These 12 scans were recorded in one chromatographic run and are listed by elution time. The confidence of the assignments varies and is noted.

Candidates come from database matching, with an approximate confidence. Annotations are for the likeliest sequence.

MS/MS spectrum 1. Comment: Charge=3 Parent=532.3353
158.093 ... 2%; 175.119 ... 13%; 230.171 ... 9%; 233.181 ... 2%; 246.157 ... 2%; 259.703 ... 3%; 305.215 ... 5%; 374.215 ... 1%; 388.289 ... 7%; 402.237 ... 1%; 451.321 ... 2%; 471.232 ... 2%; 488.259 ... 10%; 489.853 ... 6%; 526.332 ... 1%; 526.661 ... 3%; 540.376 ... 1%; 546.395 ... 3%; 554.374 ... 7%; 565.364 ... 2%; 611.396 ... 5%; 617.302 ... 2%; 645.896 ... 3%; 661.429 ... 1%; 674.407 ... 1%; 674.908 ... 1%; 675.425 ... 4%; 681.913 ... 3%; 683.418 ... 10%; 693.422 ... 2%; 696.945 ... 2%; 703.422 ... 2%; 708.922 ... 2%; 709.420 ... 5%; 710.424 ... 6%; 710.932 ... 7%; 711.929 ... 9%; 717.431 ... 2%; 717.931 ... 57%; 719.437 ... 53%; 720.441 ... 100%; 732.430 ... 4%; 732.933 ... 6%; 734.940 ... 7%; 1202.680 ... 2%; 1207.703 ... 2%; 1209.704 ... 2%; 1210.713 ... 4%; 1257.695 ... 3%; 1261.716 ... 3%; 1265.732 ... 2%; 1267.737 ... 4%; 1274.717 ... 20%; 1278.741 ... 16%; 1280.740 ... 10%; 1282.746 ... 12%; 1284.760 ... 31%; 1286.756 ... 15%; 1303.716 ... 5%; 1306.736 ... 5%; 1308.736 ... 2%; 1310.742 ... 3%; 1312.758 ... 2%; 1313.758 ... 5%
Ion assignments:
175.119  y1
246.157  y2
374.215  y3
488.259  y4
617.302  y5
546.395  b2
489.853  b3 2+
554.374  b4 2+
611.396  b5 2+
675.425  b6 2+
158.093  y1-NH3
471.232  y4-NH3
526.332  parent-H2O 3+
526.661  parent-NH3 3+
305.215  whole tag
Putative peptide: (tmtpro)-KLK(tmtpro)ENQAR
ID confidence: tentative
Other contenders: K(tmtpro)LK(tmtpro)ENQAR [speculative]
From protein: Myosin-6 (Myh6, Q02566) | Residues: 1109-1116 | Neutral mass: 1593.984 Da

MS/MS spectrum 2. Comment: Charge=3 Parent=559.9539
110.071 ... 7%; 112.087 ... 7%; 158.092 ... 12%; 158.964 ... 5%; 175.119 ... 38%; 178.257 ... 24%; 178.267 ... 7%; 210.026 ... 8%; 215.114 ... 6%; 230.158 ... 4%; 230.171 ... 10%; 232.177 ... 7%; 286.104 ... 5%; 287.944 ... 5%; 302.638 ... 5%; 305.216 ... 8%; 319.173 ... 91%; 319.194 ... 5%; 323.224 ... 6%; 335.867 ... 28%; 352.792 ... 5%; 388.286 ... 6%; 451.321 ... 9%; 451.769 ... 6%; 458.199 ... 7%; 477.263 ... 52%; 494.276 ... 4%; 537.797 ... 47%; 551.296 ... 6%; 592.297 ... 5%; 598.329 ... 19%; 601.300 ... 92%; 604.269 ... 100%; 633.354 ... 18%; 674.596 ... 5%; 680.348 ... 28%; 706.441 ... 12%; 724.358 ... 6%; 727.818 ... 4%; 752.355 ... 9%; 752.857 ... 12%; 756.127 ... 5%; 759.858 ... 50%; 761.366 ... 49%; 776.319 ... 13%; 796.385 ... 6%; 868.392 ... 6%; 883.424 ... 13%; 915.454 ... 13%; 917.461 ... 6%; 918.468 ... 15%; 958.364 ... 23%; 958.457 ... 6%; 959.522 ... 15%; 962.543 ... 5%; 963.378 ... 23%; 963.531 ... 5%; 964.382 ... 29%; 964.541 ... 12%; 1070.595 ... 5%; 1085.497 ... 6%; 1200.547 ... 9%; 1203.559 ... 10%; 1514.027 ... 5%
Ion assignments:
175.119  y1
319.173  y3
604.269  y6
302.638  y6 2+
776.319  y8
601.300  y12 2+
477.263  b2
633.354  b4
451.769  b6 2+
537.797  b8 2+
680.348  b11 2+
158.092  y1-NH3
215.114  y2-NH3
458.199  y9-NH3 2+
1085.497  y11-NH3
592.297  y12-H2O 2+
286.104  int GDP(ox)
112.087  imm R-NH3
305.216  whole tag
Putative peptide: (tmtpro)-GDVGIRGDP(ox)GDSGR
ID confidence: tentative
Other contenders: n/a
Neutral mass: 1676.840 Da

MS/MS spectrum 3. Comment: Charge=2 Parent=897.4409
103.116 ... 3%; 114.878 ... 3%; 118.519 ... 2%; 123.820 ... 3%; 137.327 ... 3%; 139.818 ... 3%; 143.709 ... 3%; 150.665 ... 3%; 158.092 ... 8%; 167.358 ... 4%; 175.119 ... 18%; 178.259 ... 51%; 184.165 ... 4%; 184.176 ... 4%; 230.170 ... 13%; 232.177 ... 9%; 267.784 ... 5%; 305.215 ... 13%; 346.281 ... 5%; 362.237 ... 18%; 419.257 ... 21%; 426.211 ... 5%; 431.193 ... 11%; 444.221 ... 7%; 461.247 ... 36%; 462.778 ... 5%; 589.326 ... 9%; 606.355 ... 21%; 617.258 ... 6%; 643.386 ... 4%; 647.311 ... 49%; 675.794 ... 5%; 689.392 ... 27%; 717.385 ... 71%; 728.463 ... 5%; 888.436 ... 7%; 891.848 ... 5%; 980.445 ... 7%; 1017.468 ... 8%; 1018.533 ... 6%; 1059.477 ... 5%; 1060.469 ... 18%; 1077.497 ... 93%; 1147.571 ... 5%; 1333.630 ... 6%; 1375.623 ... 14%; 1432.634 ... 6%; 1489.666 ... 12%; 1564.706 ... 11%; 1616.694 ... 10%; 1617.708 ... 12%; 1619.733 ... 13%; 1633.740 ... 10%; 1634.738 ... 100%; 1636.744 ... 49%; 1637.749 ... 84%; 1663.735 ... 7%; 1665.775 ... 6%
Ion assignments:
175.119  y1
461.247  y4
647.311  y6
980.445  y9
1077.497  y10
1375.623  y13
1432.634  y14
362.237  b1
419.257  b2
589.326  b4
717.385  b5
1018.533  b8
1147.571  b9
1333.630  b11
158.092  y1-NH3
444.221  y4-NH3
1059.477  y10-H2O
1060.469  y10-NH3
689.392  a5
888.436  parent-H2O 2+
431.193  int PGFE
617.258  int PGFEGE
305.215  whole tag
Putative peptide: (tmtpro)-GGP(ox)GQPGFEGEQGTR
ID confidence: fair
Other contenders: n/a
Neutral mass: 1792.867 Da

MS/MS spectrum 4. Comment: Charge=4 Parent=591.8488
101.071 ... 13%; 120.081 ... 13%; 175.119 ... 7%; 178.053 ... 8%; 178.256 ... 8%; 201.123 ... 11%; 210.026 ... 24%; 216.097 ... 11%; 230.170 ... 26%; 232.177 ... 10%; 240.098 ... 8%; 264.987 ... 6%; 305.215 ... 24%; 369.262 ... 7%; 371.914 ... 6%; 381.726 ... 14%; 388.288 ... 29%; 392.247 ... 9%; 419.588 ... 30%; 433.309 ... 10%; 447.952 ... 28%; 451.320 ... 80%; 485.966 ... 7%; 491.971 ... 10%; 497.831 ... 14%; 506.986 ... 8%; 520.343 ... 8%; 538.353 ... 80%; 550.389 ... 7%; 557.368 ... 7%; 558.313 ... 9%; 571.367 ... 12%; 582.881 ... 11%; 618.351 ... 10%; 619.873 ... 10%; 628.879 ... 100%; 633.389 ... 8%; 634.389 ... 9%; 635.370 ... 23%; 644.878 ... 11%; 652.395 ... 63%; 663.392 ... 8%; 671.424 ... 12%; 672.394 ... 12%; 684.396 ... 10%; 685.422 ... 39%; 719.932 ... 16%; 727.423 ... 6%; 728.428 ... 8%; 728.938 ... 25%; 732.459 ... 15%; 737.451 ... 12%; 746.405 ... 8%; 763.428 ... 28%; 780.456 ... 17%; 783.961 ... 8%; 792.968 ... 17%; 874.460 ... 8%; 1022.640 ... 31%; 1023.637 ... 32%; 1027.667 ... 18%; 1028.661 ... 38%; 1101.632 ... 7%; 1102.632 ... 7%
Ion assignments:
451.320  y1
538.353  y2
652.395  y3
780.456  y4
433.309  b1
497.831  b3 2+
571.367  b4 2+
628.879  b5 2+
419.588  b5 3+
685.422  b6 2+
728.938  b7 2+
792.968  b8 2+
520.343  y2-H2O
634.389  y3-H2O
635.370  y3-NH3
763.428  y4-NH3
381.726  y4-H2O 2+
619.873  b5-H2O 2+
719.932  b7-H2O 2+
783.961  b8-H2O 2+
201.123  int IS
216.097  int SQ
101.071  imm Q
120.081  imm F
305.215  whole tag
Putative peptide: (tmtpro)-KK(tmtpro)EFDISQQNSK(tmtpro)
ID confidence: good
Other contenders: n/a
Theoretical neutral mass: 2363.3630 Da | From protein: Myosin-6 (Myh6, Q02566) | Residues: 1084-1095 | Neutral mass: 2363.366 Da

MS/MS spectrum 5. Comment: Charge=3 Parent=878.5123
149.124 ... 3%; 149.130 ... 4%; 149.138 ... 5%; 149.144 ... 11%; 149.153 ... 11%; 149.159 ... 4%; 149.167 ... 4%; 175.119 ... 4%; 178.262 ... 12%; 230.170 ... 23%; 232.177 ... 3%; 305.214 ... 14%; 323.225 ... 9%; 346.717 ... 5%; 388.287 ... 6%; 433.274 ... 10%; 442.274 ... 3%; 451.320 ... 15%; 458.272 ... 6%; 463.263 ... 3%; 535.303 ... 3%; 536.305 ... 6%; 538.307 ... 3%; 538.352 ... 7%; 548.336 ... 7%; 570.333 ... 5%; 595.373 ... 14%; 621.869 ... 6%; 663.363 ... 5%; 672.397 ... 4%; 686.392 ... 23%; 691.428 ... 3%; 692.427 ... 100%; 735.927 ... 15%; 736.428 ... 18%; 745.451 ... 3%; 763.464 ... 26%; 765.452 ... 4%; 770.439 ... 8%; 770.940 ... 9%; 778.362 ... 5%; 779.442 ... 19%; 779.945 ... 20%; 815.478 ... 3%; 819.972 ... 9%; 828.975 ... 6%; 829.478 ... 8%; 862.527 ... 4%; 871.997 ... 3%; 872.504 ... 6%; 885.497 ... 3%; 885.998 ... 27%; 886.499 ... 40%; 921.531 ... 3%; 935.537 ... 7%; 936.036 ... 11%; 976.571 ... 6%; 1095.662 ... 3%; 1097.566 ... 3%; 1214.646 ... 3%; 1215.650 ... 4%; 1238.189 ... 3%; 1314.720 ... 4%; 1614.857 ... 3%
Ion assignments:
451.320  y1
538.352  y2
595.373  y3
692.427  y4
346.717  y4 2+
763.464  y5
862.527  y6
976.571  y7
433.274  b1
663.363  b3
1095.662  b4
548.336  b4 2+
621.869  b5 2+
686.392  b6 2+
735.927  b7 2+
779.442  b8 2+
828.975  b9 2+
885.998  b10 2+
935.537  b11 2+
745.451  y5-H2O
770.439  b8-H2O 2+
819.972  b9-H2O 2+
872.504  parent-NH3 3+
305.214  whole tag
736.428  b7 2+ isotope
770.940  b8-H2O 2+ isotope
779.945  b8 2+ isotope
829.478  b9 2+ isotope
886.499  b10 2+ isotope
936.036  b11 2+ isotope
Putative peptide: (tmtpro)-QTEK(tmtpro)FEVSVNVAPGSK(tmtpro) selected as M+1
ID confidence: firm
Other contenders: n/a
Theoretical neutral mass: 2631.5054 Da | From protein: Inter alpha-trypsin inhibitor, heavy chain 4 (Itih4, A6X935) | Residues: 124-139 | Neutral mass: 2632.515 Da (M+1 peak)

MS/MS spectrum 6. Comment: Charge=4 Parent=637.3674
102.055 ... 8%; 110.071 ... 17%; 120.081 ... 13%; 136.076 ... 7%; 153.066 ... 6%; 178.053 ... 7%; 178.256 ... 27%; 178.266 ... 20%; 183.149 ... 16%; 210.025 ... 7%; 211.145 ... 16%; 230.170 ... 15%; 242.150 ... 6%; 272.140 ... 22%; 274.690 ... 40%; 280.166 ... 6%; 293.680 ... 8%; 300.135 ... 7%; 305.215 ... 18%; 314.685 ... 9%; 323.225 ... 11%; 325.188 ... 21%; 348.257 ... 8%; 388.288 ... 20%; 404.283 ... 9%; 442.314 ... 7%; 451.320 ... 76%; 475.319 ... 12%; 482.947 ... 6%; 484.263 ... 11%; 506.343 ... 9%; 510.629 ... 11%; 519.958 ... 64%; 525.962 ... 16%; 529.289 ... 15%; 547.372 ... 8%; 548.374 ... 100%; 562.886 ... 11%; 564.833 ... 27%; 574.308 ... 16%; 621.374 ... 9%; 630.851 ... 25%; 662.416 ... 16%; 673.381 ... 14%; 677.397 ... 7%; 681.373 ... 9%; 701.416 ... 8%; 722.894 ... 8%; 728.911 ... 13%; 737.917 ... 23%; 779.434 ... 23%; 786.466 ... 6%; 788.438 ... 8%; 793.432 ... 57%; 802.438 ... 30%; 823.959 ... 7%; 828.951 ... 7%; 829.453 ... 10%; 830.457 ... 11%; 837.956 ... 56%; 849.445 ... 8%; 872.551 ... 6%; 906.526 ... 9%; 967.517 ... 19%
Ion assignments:
451.320  y1
548.374  y2
274.690  y2 2+
662.416  y3
872.551  y5
404.283  b1
475.319  b2
701.416  b4
830.457  b5
967.517  b6
484.263  b6 2+
574.308  b8 2+
630.851  b9 2+
737.917  b11 2+
802.438  b12 2+
837.956  b13 2+
728.911  b11-H2O 2+
793.432  b12-H2O 2+
828.951  b13-H2O 2+
183.149  int PL-CO
211.145  int PL
325.188  int PLN
102.055  imm E
110.071  imm H
305.215  whole tag
829.453  b13-H2O 2+ isotope
Putative peptide: (tmtpro)-VAPEEHPT(-h2o)LLTEAPLNPK(tmtpro)
ID confidence: good
Other contenders: n/a
Theoretical neutral mass: 2545.4401 Da | Neutral mass: 2545.440 Da

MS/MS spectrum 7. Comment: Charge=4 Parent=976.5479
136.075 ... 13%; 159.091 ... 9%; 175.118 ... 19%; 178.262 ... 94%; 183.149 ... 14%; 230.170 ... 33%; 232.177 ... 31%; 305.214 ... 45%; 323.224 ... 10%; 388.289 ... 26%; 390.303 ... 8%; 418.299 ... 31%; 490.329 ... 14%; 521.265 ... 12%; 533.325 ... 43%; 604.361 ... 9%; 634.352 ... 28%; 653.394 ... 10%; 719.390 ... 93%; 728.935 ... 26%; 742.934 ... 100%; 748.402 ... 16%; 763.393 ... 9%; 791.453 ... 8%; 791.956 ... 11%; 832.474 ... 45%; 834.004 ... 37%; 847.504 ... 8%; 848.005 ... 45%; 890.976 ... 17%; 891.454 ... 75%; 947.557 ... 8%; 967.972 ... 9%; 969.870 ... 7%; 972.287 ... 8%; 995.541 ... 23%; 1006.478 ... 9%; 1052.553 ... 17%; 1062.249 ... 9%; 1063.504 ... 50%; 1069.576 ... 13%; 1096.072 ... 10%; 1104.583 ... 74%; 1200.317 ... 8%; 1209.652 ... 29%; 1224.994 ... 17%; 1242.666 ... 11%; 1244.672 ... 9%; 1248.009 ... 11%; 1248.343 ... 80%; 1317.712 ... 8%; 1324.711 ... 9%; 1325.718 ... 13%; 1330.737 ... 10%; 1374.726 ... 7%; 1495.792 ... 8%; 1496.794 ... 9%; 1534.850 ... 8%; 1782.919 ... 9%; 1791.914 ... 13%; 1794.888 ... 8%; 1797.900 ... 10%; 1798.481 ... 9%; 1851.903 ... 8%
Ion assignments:
175.118  y1
521.265  y5
634.352  y6
763.393  y7
891.454  y8
1006.478  y9
1063.504  y10
1495.792  y11
748.402  y11 2+
890.976  y13 2+
1104.583  y17 2+
1209.652  y19 2+
969.870  y21 3+
418.299  b1
533.325  b2
604.361  b3
719.390  b4
832.474  b5
995.541  b6
1052.553  b7
742.934  b8 2+
791.453  b9 2+
848.005  b10 2+
1096.072  y17-NH3 2+
390.303  a1
490.329  int GK(tmtpro)
653.394  int YGK(tmtpro)
136.075  imm Y
159.091  imm W
305.214  whole tag
791.956  b9 2+ isotope
1496.794  y11 isotope
Putative peptide: (tmtpro)-IDADIYGK(tmtpro)PIPTTQWVK(tmtpro)GDQELSSTAR selected as M+1
ID confidence: firm
Other contenders: n/a
Theoretical neutral mass: 3901.1407 Da | From protein: Titin (Ttn, A2ASS6) | Residues: 24352-24378 | Neutral mass: 3902.162 Da (M+1 peak)

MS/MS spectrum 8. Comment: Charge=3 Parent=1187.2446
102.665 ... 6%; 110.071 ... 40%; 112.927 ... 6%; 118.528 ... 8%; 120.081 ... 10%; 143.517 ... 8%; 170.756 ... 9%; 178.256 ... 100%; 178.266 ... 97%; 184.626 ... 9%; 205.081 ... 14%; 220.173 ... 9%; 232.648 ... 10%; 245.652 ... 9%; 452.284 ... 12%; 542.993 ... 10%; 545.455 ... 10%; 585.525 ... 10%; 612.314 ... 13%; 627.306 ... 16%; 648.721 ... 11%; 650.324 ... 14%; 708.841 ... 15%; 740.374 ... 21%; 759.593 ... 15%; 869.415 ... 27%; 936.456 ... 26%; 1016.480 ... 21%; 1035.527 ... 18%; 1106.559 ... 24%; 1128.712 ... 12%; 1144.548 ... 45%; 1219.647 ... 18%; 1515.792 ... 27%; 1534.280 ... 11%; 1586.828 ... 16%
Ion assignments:
650.324  y6
936.456  y10
1035.527  y11
1106.559  y12
1219.647  y13
1515.792  y16
1586.828  y17
452.284  b1
612.314  b2
740.374  b3
869.415  b4
1016.480  b5
1144.548  b6
110.071  imm H
120.081  imm F
Putative peptide: (tmtpro)-FC(cam)QEFQHYPAM(ox)GGVAPQALAVAASGPGSSFR selected as M+1
ID confidence: fair
Other contenders: (tmtpro)-FC(cam)QEFQH(ox)YPAMGGVAPQALAVAASGPGSSFR selected as M+1 [speculative]; (tmtpro)-FC(cam)QEFQHYP(ox)AMGGVAPQALAVAASGPGSSFR selected as M+1 [speculative]
From protein: Pregnancy zone protein (Pzp, Q61838) | Residues: 688-718 | Neutral mass: 3558.712 Da (M+1 peak)

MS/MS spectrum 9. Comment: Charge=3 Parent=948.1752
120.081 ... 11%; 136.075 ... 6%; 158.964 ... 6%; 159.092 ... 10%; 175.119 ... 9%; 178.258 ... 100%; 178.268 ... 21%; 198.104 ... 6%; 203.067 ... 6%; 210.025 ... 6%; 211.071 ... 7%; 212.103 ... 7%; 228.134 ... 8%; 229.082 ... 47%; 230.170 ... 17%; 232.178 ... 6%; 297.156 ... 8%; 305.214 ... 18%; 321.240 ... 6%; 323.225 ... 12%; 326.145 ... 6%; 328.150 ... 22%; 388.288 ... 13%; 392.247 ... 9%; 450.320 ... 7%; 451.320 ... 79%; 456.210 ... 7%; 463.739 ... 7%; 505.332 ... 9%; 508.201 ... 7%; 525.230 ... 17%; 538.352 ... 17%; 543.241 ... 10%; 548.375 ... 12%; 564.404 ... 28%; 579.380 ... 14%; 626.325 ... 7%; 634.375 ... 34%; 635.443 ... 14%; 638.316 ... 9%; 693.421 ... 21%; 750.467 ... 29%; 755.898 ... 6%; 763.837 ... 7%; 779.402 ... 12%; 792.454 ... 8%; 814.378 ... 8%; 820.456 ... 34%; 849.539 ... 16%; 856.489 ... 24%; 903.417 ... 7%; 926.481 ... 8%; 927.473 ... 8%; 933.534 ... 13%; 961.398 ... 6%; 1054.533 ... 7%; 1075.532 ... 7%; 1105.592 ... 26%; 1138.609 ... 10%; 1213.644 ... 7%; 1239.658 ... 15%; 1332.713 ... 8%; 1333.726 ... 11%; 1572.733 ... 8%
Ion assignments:
451.320  y1
579.380  y2
693.421  y3
856.489  y4
926.481  y14 2+
392.247  b1
505.332  b2
634.375  b3
820.456  b4
933.534  b5
1105.592  b7
1332.713  b9
792.454  a4
326.145  int NPN
136.075  imm Y
159.092  imm W
305.214  whole tag
1333.726  b9 isotope
Putative peptide: (tmtpro)-SLEWIGDINPNNGGTIYNQK(tmtpro) selected as M+1
ID confidence: fair
Other contenders: (tmtpro)-SLEWIGDINPNN(deam)GGTIYNQK(tmtpro) [speculative]; (tmtpro)-SLEWIGDINPN(deam)NGGTIYNQK(tmtpro) [speculative]
From protein: Immunoglobulin heavy variable V1-18 (Ighv1-18, A0A0A6YXN4) | Residues: 63-82 | Neutral mass: 2841.504 Da (M+1 peak)

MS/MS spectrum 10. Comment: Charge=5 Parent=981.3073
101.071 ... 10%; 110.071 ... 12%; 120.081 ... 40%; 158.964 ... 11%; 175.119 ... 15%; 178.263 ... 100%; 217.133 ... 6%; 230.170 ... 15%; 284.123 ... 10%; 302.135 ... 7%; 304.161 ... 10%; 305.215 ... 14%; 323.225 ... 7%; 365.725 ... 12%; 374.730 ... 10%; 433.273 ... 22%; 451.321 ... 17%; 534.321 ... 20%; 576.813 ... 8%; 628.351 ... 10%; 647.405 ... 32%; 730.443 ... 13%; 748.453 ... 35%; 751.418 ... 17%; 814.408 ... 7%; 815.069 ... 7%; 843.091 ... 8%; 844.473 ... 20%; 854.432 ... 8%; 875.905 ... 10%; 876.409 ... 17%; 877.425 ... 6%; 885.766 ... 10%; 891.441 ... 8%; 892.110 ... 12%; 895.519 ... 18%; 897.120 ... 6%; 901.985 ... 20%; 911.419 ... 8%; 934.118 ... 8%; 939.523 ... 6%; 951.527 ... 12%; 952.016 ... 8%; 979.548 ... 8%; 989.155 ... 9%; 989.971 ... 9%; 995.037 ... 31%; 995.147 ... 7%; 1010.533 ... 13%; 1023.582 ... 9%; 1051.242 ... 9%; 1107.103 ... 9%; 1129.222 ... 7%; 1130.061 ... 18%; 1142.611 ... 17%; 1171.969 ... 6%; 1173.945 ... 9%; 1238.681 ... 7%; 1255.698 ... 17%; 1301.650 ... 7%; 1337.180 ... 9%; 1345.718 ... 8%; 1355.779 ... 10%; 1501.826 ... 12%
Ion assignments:
175.119  y1
304.161  y2
979.548  y5
1142.611  y6
1255.698  y7
628.351  y7 2+
1501.826  y9
751.418  y9 2+
844.473  y11 2+
901.985  y12 2+
951.527  y13 2+
995.037  y14 2+
1051.242  y25 3+
433.273  b1
534.321  b2
647.405  b3
748.453  b4
895.519  b5
1023.582  b6
875.905  b12 2+
911.419  b13 2+
1130.061  b17 2+
815.069  b19 3+
891.441  b21 3+
934.118  b22 3+
1238.681  y7-NH3
1107.103  y16-NH3 2+
730.443  b4-H2O
284.123  int SVD-H2O
302.135  int SVD
101.071  imm Q
110.071  imm H
120.081  imm F
305.215  whole tag
876.409  b12 2+ isotope
Putative peptide: (tmtpro)-QTITFQEC(cam)AHDDARPALPSTQQLSVDSVFVLYNK(tmtpro)EER selected as M+1
ID confidence: good
Other contenders: n/a
Theoretical neutral mass: 4900.4951 Da | From protein: Nidogen-1 (Nid1, P10493) | Residues: 609-645 | Neutral mass: 4901.500 Da (M+1 peak)

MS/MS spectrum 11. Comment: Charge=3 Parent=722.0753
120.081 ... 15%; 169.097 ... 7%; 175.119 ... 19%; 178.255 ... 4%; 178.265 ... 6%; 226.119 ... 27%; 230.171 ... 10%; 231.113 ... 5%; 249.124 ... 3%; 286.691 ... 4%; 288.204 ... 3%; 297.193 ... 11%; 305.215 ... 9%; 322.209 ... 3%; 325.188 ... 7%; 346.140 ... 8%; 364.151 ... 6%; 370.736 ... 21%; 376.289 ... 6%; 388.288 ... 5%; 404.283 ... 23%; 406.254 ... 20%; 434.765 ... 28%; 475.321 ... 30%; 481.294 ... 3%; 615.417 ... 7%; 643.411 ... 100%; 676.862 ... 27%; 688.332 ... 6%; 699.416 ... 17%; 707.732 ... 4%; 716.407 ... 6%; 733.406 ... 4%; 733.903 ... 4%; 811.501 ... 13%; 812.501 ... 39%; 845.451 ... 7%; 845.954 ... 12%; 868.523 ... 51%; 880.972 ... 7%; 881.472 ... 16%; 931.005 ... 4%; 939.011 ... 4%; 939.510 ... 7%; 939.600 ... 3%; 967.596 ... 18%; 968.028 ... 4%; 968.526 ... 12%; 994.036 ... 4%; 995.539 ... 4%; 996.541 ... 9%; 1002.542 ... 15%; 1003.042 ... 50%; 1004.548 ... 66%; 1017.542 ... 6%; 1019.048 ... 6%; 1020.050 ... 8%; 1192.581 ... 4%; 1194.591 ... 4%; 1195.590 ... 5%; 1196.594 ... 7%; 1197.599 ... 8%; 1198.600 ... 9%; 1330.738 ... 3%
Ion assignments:
175.119  y1
288.204  y2
699.416  y6
812.501  y7
845.451  y16 2+
880.972  y17 2+
404.283  b1
475.321  b2
643.411  b4
811.501  b6
868.523  b7
967.596  b8
376.289  a1
615.417  a4
939.600  a8
169.097  int AP
226.119  int PAG
231.113  int FT-H2O
249.124  int FT
325.188  int PAGV
120.081  imm F
305.215  whole tag
845.954  y16 2+ isotope
Putative peptide: (tmtpro)-VAPAPAGVFTDIPISNIR, carrying a sodium ion in place of a proton (+21.982 Da) at an undetermined site
ID confidence: good
Other contenders: n/a
From protein: Dihydrolipoyllysine-residue acetyltransferase component of pyruvate dehydrogenase complex, mitochondrial (Dlat, Q8BMF4) | Residues: 407-424 | Neutral mass: 2163.204 Da

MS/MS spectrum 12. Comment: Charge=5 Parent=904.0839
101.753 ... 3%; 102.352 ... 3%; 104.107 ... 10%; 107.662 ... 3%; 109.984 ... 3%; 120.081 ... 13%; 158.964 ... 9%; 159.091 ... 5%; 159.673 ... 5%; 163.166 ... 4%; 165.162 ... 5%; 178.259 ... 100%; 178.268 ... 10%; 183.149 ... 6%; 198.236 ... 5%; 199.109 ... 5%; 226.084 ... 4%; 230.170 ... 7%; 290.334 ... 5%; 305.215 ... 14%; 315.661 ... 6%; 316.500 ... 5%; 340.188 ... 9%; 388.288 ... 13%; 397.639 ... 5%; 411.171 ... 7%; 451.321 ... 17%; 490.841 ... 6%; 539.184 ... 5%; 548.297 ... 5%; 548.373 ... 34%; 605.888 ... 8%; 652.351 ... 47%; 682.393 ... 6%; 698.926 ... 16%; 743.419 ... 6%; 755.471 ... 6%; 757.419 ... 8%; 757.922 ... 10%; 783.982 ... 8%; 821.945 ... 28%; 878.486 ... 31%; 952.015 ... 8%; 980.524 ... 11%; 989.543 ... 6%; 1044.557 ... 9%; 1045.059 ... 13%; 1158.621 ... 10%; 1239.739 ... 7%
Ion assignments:
451.321  y1
548.373  y2
490.841  y3 2+
605.888  y5 2+
698.926  y6 2+
755.471  y7 2+
783.982  y8 2+
652.351  b5 2+
757.419  b7 2+
821.945  b8 2+
878.486  b9 2+
952.015  b10 2+
980.524  b11 2+
1044.557  b12 2+
1158.621  b14 2+
340.188  int PLE
120.081  imm F
159.091  imm W
305.215  whole tag
757.922  b7 2+ isotope
1045.059  b12 2+ isotope
Putative peptide: (tmtpro)-YEC(cam)NK(tmtpro)PLELFGQVEVMC(cam)EN(deam)GIWTEK(tmtpro)PK(tmtpro)
ID confidence: tentative
Other contenders: (tmtpro)-YEC(cam)NK(tmtpro)PLELFGQVEVMC(cam)ENGIWTEK(tmtpro)PK(tmtpro) selected as M+1 [speculative]
From protein: Complement factor H (Cfh, P06909) | Residues: 1080-1106 | Neutral mass: 4515.383 Da

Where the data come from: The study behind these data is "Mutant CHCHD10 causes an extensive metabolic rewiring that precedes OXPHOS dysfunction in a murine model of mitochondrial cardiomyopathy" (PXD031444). The biological material was derived from Mus musculus. Cleaved with trypsin. Fragment spectra were generated by HCD and measured on Orbitrap Fusion Lumos.